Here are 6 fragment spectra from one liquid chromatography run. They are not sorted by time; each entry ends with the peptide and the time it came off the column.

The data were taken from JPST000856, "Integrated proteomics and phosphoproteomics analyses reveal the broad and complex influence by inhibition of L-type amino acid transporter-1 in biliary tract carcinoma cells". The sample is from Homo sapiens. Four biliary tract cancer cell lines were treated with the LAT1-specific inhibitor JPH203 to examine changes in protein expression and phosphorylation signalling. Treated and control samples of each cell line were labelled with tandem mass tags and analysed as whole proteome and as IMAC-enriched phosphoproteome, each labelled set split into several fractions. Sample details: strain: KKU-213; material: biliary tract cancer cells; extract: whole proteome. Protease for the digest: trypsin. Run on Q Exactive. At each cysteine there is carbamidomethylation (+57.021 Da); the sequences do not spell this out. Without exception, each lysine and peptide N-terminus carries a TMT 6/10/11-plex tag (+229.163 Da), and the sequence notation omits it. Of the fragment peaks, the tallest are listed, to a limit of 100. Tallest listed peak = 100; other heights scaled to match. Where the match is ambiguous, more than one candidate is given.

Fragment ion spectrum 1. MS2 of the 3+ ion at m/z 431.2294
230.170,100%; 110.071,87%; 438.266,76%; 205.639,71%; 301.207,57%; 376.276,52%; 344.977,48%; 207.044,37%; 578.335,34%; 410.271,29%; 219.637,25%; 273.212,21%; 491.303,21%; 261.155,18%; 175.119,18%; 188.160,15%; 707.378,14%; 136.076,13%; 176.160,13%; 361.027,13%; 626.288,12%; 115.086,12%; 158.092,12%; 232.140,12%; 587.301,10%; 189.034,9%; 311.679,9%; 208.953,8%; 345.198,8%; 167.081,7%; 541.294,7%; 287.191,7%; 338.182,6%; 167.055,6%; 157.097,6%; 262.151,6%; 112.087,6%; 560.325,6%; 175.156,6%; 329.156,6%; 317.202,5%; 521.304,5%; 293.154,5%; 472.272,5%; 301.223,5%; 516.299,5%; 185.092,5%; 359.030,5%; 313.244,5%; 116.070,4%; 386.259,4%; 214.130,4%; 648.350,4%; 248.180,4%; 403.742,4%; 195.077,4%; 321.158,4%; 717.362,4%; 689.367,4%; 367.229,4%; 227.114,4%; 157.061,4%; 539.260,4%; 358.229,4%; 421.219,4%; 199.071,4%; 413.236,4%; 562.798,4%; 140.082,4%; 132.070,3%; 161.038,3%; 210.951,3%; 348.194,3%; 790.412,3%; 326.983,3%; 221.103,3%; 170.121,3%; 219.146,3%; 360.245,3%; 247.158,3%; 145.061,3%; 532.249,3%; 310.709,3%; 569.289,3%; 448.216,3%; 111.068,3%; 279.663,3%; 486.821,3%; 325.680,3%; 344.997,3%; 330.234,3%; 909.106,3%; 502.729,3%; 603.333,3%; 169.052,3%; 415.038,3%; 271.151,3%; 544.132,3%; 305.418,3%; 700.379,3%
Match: AHM(+15.99)ESDK
Estimated probability: 99%
Peak assignments: H immonium (110.07), b2^2 (219.64), tag ion (230.17), a1 (273.21), b3^2 (293.15), b1 (301.21), y1 (376.28), a2 (410.27), b2 (438.27), y2 (491.30), b3-CH4SO (521.30), y3-H2O (560.33), y3 (578.34), y4-H2O (689.37), y4 (707.38), y5-CH4SO (790.41)
RT: 31.3 min

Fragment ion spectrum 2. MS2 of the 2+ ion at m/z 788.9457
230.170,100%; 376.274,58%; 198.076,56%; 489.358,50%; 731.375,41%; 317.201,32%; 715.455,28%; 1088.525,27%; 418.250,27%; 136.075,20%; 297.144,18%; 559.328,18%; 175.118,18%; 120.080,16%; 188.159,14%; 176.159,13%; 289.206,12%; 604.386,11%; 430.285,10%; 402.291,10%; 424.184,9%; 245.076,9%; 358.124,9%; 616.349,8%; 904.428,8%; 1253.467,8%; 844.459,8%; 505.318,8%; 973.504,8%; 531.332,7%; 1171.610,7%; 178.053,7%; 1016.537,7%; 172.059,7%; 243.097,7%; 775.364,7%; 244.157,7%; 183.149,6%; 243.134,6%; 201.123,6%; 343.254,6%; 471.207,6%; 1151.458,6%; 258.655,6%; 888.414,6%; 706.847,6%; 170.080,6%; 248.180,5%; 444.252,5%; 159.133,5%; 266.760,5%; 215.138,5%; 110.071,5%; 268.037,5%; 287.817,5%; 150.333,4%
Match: SLEGDLEDLK
Estimated probability: 99%
Peak assignments: tag ion (230.17), a1 (289.21), b1 (317.20), y1 (376.27), a2 (402.29), b2 (430.29), y2 (489.36), a3 (531.33), b3 (559.33), y3 (604.39), b4 (616.35), b5 (731.38), b6 (844.46), b7 (973.50), b8 (1088.53)
RT: 108.5 min

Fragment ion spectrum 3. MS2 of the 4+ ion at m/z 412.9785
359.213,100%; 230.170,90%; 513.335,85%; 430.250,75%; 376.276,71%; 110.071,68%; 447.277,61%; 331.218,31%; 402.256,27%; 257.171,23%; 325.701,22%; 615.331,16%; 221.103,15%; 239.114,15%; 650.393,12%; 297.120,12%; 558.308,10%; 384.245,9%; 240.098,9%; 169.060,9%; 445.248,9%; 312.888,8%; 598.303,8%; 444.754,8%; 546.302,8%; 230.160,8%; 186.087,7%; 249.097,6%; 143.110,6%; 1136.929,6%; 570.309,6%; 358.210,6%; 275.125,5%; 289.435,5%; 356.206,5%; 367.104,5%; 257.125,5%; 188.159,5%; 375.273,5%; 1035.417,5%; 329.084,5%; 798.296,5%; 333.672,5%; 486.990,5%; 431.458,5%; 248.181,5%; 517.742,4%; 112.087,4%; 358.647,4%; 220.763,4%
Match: EAQGQQQHHK
Estimated probability: 99%
Peak assignments: H immonium (110.07), internal QG (186.09), tag ion (230.17), internal QQ (257.13), y2^2 (257.17), internal HH (275.13), y3^2 (325.70), a1 (331.22), b1 (359.21), y1 (376.28), a2 (402.26), b2 (430.25), y5-NH3^2 (445.25), y2 (513.34), y7^2 (546.30), b3 (558.31), b4-NH3 (598.30), b4 (615.33), y3 (650.39)
RT: 27.8 min

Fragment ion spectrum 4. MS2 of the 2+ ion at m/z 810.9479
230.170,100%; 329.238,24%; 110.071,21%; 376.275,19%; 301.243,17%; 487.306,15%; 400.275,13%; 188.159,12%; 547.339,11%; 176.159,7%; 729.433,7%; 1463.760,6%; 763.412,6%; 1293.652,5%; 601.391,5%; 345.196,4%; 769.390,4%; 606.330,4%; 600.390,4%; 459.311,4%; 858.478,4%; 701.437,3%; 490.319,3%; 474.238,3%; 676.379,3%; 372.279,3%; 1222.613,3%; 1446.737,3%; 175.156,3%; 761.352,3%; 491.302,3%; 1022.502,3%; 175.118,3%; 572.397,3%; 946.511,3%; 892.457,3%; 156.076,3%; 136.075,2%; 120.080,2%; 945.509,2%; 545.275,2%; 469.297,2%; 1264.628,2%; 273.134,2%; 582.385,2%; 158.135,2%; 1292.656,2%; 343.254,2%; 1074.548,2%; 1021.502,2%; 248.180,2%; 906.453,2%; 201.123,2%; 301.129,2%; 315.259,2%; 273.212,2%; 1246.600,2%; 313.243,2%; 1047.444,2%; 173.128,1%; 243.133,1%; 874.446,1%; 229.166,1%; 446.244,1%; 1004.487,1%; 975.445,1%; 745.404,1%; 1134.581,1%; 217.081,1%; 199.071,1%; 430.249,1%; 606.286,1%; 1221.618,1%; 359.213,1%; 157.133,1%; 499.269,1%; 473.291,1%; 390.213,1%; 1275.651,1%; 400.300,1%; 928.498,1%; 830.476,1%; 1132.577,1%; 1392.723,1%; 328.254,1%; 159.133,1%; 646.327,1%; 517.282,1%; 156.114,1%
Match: VASLEESEGNK
Estimated probability: 99%
Peak assignments: tag ion (230.17), a1 (301.24), b1 (329.24), a2 (372.28), y1 (376.28), b2 (400.28), a3 (459.31), b3-H2O (469.30), y2-NH3 (473.29), b3 (487.31), y2 (490.32), y3 (547.34), a4 (572.40), b4-H2O (582.39), b4 (600.39), y4 (676.38), a5 (701.44), b5 (729.43), y5-H2O (745.40), y5 (763.41), a6 (830.48), b6 (858.48), y6-H2O (874.45), y6 (892.46), b7 (945.51), y7 (1021.50), b8 (1074.55), y8 (1134.58), y9 (1221.62), y10 (1292.66)
RT: 73.2 min

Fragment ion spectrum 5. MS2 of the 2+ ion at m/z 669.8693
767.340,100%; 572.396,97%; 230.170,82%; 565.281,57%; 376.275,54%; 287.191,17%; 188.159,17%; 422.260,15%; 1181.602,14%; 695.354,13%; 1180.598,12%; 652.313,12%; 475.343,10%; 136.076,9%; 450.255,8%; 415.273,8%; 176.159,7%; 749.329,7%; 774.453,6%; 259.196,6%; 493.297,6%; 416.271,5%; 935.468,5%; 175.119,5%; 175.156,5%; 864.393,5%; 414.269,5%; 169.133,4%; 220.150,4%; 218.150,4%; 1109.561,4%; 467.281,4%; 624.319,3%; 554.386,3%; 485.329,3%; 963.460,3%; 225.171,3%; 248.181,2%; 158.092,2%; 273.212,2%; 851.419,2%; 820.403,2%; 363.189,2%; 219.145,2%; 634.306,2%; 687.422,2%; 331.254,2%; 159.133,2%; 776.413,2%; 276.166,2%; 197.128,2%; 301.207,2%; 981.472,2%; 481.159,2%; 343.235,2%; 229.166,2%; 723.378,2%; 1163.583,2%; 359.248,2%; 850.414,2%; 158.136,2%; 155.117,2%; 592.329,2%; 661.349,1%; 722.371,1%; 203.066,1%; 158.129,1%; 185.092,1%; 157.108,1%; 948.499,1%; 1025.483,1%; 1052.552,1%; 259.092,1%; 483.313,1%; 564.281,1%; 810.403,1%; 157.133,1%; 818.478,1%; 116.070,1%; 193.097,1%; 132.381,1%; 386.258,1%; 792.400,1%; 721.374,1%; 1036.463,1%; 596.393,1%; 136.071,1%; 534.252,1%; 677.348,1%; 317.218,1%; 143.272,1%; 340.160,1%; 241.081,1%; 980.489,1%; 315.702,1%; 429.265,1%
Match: GYDSDPVK
Estimated probability: 99%
Peak assignments: Y immonium (136.08), internal PV-CO (169.13), internal PV (197.13), internal DS (203.07), tag ion (230.17), a1 (259.20), b1 (287.19), y1-NH3 (359.25), y1 (376.28), a2 (422.26), b2 (450.26), y2 (475.34), internal YDSD (481.16), y3-H2O (554.39), b3 (565.28), y3 (572.40), a4 (624.32), b4-H2O (634.31), b4 (652.31), precursor-NH3^2 (661.35), y4 (687.42), b5-H2O (749.33), b5 (767.34), y5 (774.45), b6 (864.39), a7 (935.47), b7 (963.46), y7 (1052.55)
RT: 61.3 min

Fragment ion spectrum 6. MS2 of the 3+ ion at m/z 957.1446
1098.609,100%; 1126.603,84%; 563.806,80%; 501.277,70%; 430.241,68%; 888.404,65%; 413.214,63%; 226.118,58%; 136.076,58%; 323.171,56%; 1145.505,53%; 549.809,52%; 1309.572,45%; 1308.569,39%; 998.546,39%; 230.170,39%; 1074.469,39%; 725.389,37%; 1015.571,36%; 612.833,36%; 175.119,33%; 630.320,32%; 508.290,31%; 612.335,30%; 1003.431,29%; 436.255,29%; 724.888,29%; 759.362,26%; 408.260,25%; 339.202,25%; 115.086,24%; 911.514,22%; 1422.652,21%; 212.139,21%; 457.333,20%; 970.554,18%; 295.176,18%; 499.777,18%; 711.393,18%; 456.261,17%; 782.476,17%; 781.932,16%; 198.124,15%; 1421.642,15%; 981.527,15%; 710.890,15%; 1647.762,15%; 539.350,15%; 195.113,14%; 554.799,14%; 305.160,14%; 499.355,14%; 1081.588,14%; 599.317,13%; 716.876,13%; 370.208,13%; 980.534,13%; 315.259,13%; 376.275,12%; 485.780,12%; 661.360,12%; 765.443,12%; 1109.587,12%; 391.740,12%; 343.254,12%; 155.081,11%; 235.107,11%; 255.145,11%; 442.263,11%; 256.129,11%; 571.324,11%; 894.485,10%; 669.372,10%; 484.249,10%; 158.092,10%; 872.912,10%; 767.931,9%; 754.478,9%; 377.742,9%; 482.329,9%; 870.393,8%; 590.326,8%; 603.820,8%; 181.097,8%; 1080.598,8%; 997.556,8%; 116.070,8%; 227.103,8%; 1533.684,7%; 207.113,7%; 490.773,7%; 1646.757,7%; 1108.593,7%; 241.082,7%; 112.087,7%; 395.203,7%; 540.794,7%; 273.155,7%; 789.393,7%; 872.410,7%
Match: IRGPEESQPPQLYAADEEEAPGTR
Estimated probability: 99%
Peak assignments: R-NH3 immonium (112.09), Y immonium (136.08), internal GP (155.08), y1-NH3 (158.09), y1 (175.12), internal PP (195.11), internal QP-CO (198.12), y4-NH3^2 (207.11), internal QP (226.12), internal PE (227.10), tag ion (230.17), internal YA (235.11), internal PGT (256.13), a1 (315.26), internal QPP (323.17), internal PQL (339.20), b1 (343.25), b5^2 (391.74), y4-NH3 (413.21), y4 (430.24), internal PPQL (436.26), b6^2 (456.26), b2-NH3 (482.33), y5-NH3 (484.25), b7-H2O^2 (490.77), b2 (499.36), b7^2 (499.78), y5 (501.28), b3-NH3 (539.35), b8-H2O^2 (554.80), b8^2 (563.81), internal PPQLY (599.32), b9-NH3^2 (603.82), b9^2 (612.34), b9^2 13C (612.83), y6 (630.32), b11^2 (724.89), b11^2 13C (725.39), a5 (754.48), y7 (759.36), b5-NH3 (765.44), b5 (782.48), y8-H2O (870.39), y16^2 (872.41), y16^2 13C (872.91), y8 (888.40), b6-NH3 (894.49), b6 (911.51), a7 (970.55), b7-H2O (980.53), b7-NH3 (981.53), b7 (998.55), y9 (1003.43), y10 (1074.47), a8 (1098.61), b8-H2O (1108.59), b8-NH3 (1109.59), b8 (1126.60), y11 (1145.51), y12 (1308.57), y12 13C (1309.57), y13 (1421.64), y13 13C (1422.65), y15 (1646.76)
RT: 82.2 min